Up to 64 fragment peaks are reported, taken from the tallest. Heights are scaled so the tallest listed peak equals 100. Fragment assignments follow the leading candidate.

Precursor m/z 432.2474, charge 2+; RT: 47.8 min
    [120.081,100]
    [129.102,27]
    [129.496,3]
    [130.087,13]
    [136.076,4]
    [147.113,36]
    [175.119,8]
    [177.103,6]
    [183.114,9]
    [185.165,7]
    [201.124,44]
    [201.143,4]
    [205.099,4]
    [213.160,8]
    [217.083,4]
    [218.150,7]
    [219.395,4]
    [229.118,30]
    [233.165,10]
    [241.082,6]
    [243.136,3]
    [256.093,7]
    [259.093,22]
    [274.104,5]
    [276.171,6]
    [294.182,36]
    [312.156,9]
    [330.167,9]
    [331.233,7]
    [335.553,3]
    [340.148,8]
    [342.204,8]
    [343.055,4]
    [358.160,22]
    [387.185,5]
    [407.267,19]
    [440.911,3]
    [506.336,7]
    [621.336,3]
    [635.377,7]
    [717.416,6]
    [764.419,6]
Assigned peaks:
imm(F): 120.08
a2: 201.12
y1: 147.11
y2: 294.18
b2: 229.12
y1-H2O: 129.10
int. EE: 259.09
b3: 358.16
y3: 407.27
y1-NH3: 130.09
a3: 330.17
int. EVL: 342.20
b3-H2O: 340.15
int. VL: 213.16
int. VL-CO: 185.17
y4: 506.34
y5: 635.38
y6: 764.42
y2-H2O: 276.17
int. EE-H2O: 241.08
Peptide call: VEEVLFK (0.99)
Error: +0.3 ppm
Explained intensity: 78%
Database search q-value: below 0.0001
Taxon: Proteus mirabilis
Precursor neutral mass: 862.480 Da
Order taken from the database: none

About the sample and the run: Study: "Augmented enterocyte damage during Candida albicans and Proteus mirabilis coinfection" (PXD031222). The study's record names Candida albicans and Proteus mirabilis HI4320. Sample details: strain: HI4320; medium: KBM cell culture medium; treatment: none (unconditioned medium); time: 5 h. Protease used: trypsin. The instrument in this experiment was Q Exactive HF.